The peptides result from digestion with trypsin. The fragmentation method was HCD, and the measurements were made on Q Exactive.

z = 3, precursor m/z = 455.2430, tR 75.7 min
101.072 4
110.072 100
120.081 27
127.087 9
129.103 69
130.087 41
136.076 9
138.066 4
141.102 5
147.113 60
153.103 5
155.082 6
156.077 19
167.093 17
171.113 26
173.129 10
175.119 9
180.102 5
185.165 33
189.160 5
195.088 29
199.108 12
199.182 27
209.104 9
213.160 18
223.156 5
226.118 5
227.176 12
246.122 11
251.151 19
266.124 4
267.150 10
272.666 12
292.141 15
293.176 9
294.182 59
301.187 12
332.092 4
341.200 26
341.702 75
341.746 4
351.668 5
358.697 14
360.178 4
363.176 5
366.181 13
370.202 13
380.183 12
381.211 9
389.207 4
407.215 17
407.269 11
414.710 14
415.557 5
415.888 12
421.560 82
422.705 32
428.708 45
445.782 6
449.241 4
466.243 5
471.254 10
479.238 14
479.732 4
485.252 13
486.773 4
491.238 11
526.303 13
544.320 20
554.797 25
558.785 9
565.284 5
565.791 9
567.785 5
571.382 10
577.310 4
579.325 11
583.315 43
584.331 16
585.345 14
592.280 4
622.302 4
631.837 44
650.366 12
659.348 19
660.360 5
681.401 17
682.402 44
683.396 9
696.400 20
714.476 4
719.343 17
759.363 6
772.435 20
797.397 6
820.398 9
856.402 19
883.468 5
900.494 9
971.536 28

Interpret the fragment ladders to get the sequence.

The precursor at m/z 455.2430 with charge 3+ has a neutral mass of 1362.707 Da.

y ladder, starting at 19.018 for water plus a proton, read from the C-terminus:
y1 147.113: +128.095 = K
y2 294.182: +147.069 = F
y3 407.269: +113.087 = L/I
y4 544.320: +137.051 = H
y5 659.348: +115.028 = D
y6 772.435: +113.087 = L/I
y7 900.494: +128.059 = Q
y8 971.536: +71.042 = A
Mass difference, last y ion to MH+: 392.18 = unidentified residues

b series, read from the N-terminus, beginning at a proton (1.007):
b2 199.108: +198.101 = a gap (could be P + T, in either order)
b ion 592.280: +393.172 = unidentified residues
b ion 820.398: +228.118 = a gap (could be D + L/I, or E + V, in either order)

Given the precursor mass, the b ion at 199.108 and the y ion at 971.536 break bonds that are 194.08 apart: a gap (could be G + H, in either order)

Putting the steps together: [gap 198.101][gap 194.08]AQLDHLFK. This is not a full sequence. Read L as L or I.

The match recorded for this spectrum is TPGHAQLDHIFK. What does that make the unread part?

198.101: TP, 198.100 by calculation
194.08: GH, 194.080 by calculation
Peptide mass: 1362.704 Da (calculated).

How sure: near certain, 99%
Peak annotations:
immonium H: 110.072
y11+++: 421.560
y1-H2O: 129.103
y1: 147.113
y2: 294.182
y11++: 631.837
y10++: 583.315
y1-NH3: 130.087
y8: 971.536
immonium F: 120.081
a2: 171.113
y9++: 554.797
y6: 772.435
y4: 544.320
y5: 659.348
int PGH: 292.141
b9++: 479.238
y9+++: 370.202
y4++: 272.666
b2: 199.108
y3: 407.269
int PGHAQ: 491.238
b8: 820.398
y7: 900.494
y7-NH3: 883.468
int PGHA: 363.176
immonium Q: 101.072
int GHA: 266.124
b6: 592.280
precursor-H2O+++: 449.241
y10+++: 389.207